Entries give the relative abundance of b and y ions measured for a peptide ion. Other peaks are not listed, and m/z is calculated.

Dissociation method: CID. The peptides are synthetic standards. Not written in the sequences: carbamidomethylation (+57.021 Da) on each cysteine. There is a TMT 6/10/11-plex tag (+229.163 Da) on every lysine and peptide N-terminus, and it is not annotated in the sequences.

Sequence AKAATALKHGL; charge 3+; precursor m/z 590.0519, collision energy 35
301.207 (30) [b1+] 326.182 (227) [y3+] 329.736 (91) [b2++] 342.224 (30) [y4++] 365.255 (136) [b3++] 398.766 (30) [y5++] 400.773 (348) [b4++] 434.284 (76) [y6++] 451.297 (303) [b5++] 484.808 (61) [y7++]
486.816 (439) [b6++] 543.358 (348) [b7++] 555.845 (30) [y9++] 658.465 (30) [b2+] 683.440 (212) [y4+] 721.987 (1000) [b8++] 729.502 (61) [b3+] 734.474 (91) [y10++] 790.516 (30) [b9++] 796.524 (273) [y5+]
800.539 (61) [b4+] 867.561 (121) [y6+] 901.587 (30) [b5+] 968.609 (91) [y7+] 972.624 (45) [b6+] 1039.646 (45) [y8+] 1085.708 (45) [b7+] 1110.683 (30) [y9+]

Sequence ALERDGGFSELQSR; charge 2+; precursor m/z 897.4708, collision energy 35
301.207 (79) [b1+] 390.210 (11) [y3+] 414.291 (56) [b2+] 503.294 (225) [y4+] 543.334 (146) [b3+] 581.806 (157) [b9++] 626.307 (101) [y11++] 632.336 (135) [y5+] 646.328 (79) [b10++] 690.829 (34) [y12++]
699.435 (112) [b4+] 702.870 (90) [b11++] 719.368 (34) [y6+] 747.371 (202) [y13++] 766.899 (202) [b12++] 810.415 (202) [b13++] 814.462 (798) [b5+] 866.437 (124) [y7+] 871.484 (67) [b6+] 923.458 (45) [y8+]
928.505 (22) [b7+] 980.480 (1000) [y9+] 1075.573 (34) [b8+] 1095.506 (225) [y10+] 1162.605 (34) [b9+] 1251.608 (45) [y11+] 1291.648 (214) [b10+] 1404.732 (45) [b11+] 1493.734 (22) [y13+] 1532.791 (34) [b12+]
1619.823 (90) [b13+]

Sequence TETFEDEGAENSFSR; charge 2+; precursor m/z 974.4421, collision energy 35
331.218 (40) [b1+] 409.219 (10) [y3+] 460.260 (160) [b2+] 496.251 (40) [y4+] 561.308 (100) [b3+] 610.294 (200) [y5+] 708.377 (90) [b4+] 739.337 (40) [y6+] 809.337 (30) [y14++] 810.374 (40) [y7+]
837.419 (210) [b5+] 867.396 (310) [y8+] 952.446 (1000) [b6+] 996.438 (680) [y9+] 1081.489 (240) [b7+] 1111.465 (170) [y10+] 1138.510 (50) [b8+] 1209.547 (100) [b9+] 1240.508 (90) [y11+] 1338.590 (170) [b10+]
1387.576 (90) [y12+] 1452.633 (50) [b11+] 1488.624 (160) [y13+] 1539.665 (30) [b12+] 1617.666 (60) [y14+] 1686.733 (20) [b13+] 1773.765 (50) [b14+]

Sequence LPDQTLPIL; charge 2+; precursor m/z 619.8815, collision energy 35
342.239 (560) [y3+] 343.254 (110) [b1+] 440.307 (40) [b2+] 455.323 (20) [y4+] 555.334 (140) [b3+] 784.440 (20) [b5+] 896.509 (40) [y8+] 897.524 (1000) [b6+]

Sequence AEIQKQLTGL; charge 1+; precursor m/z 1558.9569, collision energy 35
543.334 (40) [b3+] 671.393 (90) [b4+] 888.572 (150) [y6+] 1016.630 (120) [y7+] 1028.651 (460) [b5+] 1129.714 (190) [y8+] 1156.709 (1000) [b6+] 1258.757 (140) [y9+] 1269.793 (830) [b7+] 1370.841 (650) [b8+]
1427.862 (360) [b9+]

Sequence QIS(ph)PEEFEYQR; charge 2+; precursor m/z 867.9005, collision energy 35
303.178 (10) [y2+] 358.229 (250) [b1+] 466.241 (110) [y3+] 471.313 (150) [b2+] 500.722 (20) [y7++] 595.283 (110) [y4+] 632.748 (30) [y9++] 638.311 (60) [b3+] 689.290 (30) [y10++] 735.364 (50) [b4+]
742.352 (230) [y5+] 871.394 (40) [y6+] 993.449 (120) [b6+] 1097.490 (1000) [y8+] 1140.518 (40) [b7+] 1264.488 (50) [y9+] 1269.560 (50) [b8+] 1377.572 (40) [y10+] 1432.624 (40) [b9+] 1560.682 (20) [b10+]